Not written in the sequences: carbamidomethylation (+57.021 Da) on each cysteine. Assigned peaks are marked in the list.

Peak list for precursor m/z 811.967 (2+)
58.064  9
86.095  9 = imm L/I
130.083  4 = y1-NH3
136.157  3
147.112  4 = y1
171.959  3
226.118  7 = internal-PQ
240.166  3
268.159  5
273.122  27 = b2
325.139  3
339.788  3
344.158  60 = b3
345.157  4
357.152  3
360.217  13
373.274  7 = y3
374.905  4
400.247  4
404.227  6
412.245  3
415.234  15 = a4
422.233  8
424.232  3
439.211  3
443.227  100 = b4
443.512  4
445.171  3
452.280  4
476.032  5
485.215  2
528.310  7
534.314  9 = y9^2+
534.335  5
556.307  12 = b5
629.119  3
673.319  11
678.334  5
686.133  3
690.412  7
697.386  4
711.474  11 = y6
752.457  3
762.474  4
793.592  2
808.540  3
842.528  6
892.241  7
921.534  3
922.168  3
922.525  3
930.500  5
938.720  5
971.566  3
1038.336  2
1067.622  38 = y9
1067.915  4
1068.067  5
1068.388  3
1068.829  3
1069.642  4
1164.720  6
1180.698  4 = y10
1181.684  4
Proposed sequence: (fo)-FPAVLPQMPLQLIK (fairly confident, 90%)
Explained intensity: 58%; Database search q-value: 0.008; Residues the ladder does not order: F1-P2, P6-M8, P9-Q11

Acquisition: Protease: trypsin. MS2 fragmentation method: CID.